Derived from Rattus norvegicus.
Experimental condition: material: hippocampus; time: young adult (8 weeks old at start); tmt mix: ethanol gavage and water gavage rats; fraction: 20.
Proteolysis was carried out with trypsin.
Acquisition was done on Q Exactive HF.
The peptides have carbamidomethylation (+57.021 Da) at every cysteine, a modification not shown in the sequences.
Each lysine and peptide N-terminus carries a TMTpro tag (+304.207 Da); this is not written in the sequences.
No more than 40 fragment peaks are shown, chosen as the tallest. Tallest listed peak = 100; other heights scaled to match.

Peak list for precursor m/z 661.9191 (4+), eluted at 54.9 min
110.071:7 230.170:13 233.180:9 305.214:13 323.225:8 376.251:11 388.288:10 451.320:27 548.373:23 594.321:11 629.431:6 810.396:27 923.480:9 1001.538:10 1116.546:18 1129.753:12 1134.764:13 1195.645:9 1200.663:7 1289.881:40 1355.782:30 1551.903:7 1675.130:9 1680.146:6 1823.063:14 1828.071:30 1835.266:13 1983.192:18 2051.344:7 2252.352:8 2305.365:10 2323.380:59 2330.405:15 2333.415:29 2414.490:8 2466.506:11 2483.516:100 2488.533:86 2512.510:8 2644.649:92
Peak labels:
451.32,y1 +K
1289.88,y6
1835.27,y8 +IK
2051.34,y10 +TD
376.25,b1 +A
594.32,b2 +W(diox)
810.40,b4 +TD
923.48,b5 +I
1355.78,b6 +K
1551.90,b8 +PV
2644.65,prec
629.43,int. KPV
305.21,whole tag
Interpretation: AW(diox)TDIKPVKPIK 85%
PTMs: dioxidation on W2
Precursor mass error: +0.1 ppm
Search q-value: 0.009
Residues whose order the peaks leave open: T3-D4, P7-V8, K9-I11